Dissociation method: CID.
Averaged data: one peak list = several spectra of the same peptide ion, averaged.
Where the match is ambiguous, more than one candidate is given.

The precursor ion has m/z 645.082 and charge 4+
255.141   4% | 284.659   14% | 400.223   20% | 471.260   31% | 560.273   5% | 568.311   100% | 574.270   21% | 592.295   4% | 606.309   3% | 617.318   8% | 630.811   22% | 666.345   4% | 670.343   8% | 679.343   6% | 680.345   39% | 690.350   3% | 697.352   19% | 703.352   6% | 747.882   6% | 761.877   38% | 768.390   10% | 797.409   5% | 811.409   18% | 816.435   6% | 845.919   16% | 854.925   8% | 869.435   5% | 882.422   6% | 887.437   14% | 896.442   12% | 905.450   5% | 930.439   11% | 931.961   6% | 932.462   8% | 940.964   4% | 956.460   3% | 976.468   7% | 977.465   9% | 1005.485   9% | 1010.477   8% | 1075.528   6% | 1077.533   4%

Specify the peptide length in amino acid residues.
25 residues.

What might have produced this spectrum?
DRPSLTPDGAHLVYVSTAEPAGAPR
Reliability: almost certain
Other possibilities: -

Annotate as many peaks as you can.
- 400.223: y4
- 471.260: y5
- 568.311: y6
- 284.659: y6++
- 697.352: y7
- 768.390: y8
- 869.435: y9
- 956.460: y10
- 670.343: b6
- 882.422: b8
- 1010.477: b10
- 574.270: b11++
- 630.811: b12++
- 680.345: b13++
- 761.877: b14++
- 811.409: b15++
- 854.925: b16++
- 905.450: b17++
- 940.964: b18++
- 1005.485: b19++
- 255.141: y2-NH3
- 679.343: y7-H2O
- 845.919: b16-H2O++
- 896.442: b17-H2O++
- 931.961: b18-H2O++
- 932.462: b18-NH3++

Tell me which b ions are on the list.
b6, b8, b10, b11, b12, b13, b14, b15, b16, b17, b18 and b19.

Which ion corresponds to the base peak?
For m/z 568.311, the assignment is y6: the last 6 residues (PAGAPR), charge 1+.

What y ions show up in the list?
y4, y5, y6, y7, y8, y9 and y10.